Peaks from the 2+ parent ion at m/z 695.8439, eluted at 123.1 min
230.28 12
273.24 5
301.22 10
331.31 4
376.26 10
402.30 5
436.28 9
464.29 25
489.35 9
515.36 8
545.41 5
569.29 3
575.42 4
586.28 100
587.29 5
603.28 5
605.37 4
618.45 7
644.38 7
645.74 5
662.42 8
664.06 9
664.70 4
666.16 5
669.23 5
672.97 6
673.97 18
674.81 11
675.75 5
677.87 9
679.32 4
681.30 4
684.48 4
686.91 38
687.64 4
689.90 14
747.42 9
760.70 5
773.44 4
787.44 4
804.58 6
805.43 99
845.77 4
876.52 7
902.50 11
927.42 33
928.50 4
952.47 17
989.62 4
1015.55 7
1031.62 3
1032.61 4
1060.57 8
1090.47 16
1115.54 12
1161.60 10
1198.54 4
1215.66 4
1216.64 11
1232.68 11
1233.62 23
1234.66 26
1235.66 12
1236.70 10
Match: (tmt)-AYPEDFYTR
Chance of being right: 0.99
Other candidates: none close
Modified residues: a TMT 6/10/11-plex tag on the N-terminus
Formula: C62[13C]4H92N13[15N]O19
Intensity explained: 53%
Cleavages seen: 6 of 8
From protein: Pipecolic acid and sarcosine oxidase (Pipox, F7EUG0)
Location: 88-96
Measured neutral mass: 1389.673 Da
Matched peaks: 273.24: a1 | 301.22: b1 | 436.28: a2 | 464.29: b2 | 569.29: y4-NH3 | 586.28: y4 | 587.29: y4 13C | 662.42: a4 | 686.91: prec-H2O(2+) | 787.44: b5-H2O | 805.43: b5 | 927.42: y7 | 928.50: y7 13C | 952.47: b6 | 1090.47: y8 | 1115.54: b7 | 1198.54: b8-H2O | 1216.64: b8

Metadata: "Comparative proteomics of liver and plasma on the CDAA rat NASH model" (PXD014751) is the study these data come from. This one is from Rattus norvegicus. Sample details: strain: Han Wistar (RjHan:WI); time: 12 weeks on diet; diet: CDAA and CSAA animals mixed in one TMT plex. Protease for the digest: trypsin. The peptide ions were fragmented by CID; the mass spectrometer was Orbitrap Fusion Lumos. The fragment scans are low resolution (about ±0.5 m/z).